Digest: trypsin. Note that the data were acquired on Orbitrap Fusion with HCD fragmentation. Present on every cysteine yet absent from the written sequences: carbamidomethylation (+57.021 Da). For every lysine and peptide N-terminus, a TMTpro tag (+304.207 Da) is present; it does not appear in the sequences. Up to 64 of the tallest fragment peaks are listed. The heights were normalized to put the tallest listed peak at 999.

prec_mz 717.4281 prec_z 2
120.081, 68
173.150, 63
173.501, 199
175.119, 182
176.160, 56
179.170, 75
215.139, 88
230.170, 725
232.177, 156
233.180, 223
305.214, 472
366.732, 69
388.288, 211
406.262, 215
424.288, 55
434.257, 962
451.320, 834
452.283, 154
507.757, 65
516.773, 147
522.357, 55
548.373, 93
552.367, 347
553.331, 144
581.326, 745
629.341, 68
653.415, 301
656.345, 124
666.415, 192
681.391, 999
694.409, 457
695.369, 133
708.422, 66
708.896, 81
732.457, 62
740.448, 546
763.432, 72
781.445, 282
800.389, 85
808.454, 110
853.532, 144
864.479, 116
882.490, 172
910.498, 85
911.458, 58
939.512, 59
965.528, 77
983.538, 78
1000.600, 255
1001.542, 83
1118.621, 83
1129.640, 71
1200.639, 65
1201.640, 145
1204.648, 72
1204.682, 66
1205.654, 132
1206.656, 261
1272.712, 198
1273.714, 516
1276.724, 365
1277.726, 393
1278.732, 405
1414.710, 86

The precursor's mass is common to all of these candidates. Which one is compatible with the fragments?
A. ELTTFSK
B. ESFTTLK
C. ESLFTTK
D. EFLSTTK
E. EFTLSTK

Which one? D, EFLSTTK.

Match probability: 0.99
Interpreted peaks: 434.26 is b(1), 451.32 is y(1), 581.33 is b(2), 740.45 is y(4), 305.21 is tag ion, 694.41 is b(3), 552.37 is y(2), 653.42 is y(3), 781.45 is b(4), 1000.60 is y(6), 406.26 is a(1), 666.42 is a(3), 882.49 is b(5), 853.53 is y(5), 553.33 is a(2), 864.48 is b(5)-H2O, 983.54 is b(6), 965.53 is b(6)-H2O, 763.43 is b(4)-H2O, 120.08 is imm. F, 708.42 is prec-H2O++